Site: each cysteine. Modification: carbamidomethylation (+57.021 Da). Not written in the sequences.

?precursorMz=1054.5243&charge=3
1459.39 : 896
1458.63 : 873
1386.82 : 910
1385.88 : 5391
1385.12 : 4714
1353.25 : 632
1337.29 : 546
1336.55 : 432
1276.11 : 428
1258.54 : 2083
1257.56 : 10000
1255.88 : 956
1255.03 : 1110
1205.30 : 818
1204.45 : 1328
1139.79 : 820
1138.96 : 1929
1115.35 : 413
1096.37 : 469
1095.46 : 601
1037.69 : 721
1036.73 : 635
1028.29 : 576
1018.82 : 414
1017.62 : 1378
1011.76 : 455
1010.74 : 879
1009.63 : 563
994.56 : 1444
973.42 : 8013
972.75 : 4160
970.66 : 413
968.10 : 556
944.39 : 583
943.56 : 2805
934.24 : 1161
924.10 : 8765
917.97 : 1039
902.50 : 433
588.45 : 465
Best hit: VFFPYTMSAVM[Oxidation]LADLGLDPYRVDAAVAGR
Est. probability: 85%
Runners-up: other, probability 15%
Formula: C144H221N35O41S2
Mass error: -6.8 ppm
Share of listed intensity explained: 34%
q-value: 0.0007
Protein match: Uncharacterized protein (CHLRE_16g695050v5, A0A2K3CS97)
Neutral mass: 3160.551 Da
Order taken from the database: V1-F2, P4-Y5, A9-D18, P19-R29
Annotated peaks: 972.75 y27+++ | 973.42 b8 | 994.56 b18++ | 1095.46 y21++ | 1138.96 y22++ | 1204.45 y23++ | 1255.03 y24++ | 1385.12 y26++ | 1458.63 y27++

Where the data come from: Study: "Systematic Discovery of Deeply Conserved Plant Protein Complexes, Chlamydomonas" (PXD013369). The sample under study is from Chlamydomonas reinhardtii. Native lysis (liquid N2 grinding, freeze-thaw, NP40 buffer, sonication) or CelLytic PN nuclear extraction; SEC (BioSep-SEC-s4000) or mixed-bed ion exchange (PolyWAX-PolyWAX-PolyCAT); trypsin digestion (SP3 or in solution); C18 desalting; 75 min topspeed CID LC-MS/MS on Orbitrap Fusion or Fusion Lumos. The sample: run type: fraction series; strain: UTEX 2337 (cell wall-less); material: whole cells; extract: nuclear extract (CelLytic PN kit); method: size exclusion fractionation (BioSep-SEC-s4000), Orbitrap Fusion; fraction: 34. Enzyme used for proteolysis: trypsin. Fragment m/z values are accurate only to about 0.5.